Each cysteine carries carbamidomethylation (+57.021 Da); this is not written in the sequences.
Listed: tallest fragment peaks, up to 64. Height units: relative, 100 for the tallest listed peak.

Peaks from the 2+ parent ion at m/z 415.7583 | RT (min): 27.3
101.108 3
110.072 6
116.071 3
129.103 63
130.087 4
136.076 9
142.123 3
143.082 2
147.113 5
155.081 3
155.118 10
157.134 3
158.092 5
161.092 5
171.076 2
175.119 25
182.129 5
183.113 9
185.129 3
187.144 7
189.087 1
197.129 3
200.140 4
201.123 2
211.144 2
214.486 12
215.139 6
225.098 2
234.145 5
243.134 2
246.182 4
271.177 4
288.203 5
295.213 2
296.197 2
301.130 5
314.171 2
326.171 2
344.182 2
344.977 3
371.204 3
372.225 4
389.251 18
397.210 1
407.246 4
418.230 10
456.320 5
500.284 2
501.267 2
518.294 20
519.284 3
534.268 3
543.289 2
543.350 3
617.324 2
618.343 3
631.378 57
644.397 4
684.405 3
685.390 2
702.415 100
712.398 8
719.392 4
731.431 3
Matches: {"KALETLR": 0.85}
Molecular formula: C36H67N11O11; Monoisotopic mass: 829.5022 Da; Intensity explained: 60%; Precursor neutral mass: 829.502 Da; Order not fixed by the main ion series: none
Explained peaks:
702.415: y6
631.378: y5
175.119: y1
518.294: y4
389.251: y3
183.113: b2-NH3
187.144: int. TL-CO
215.139: int. TL
182.129: b2-H2O
158.092: y1-NH3
288.203: y2
200.140: b2
407.246: precursor-NH3++
372.225: y3-NH3
271.177: y2-NH3
157.134: int. AL-CO
185.129: int. AL
101.108: a1
684.405: y6-H2O
197.129: int. TL-H2O
500.284: y4-H2O
295.213: b3-H2O
344.182: int. LET
296.197: b3-NH3
326.171: int. LET-H2O
501.267: y4-NH3
685.390: y6-NH3
314.171: int. ALE
243.134: int. LE

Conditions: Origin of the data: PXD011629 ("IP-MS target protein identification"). The sample: material: SDS-PAGE gel band of immunoprecipitate; treatment: immunoprecipitation with monoclonal antibody; extract: antibody pull-down, in-gel digest. The proteins underwent trypsin digestion. Fragmented by HCD.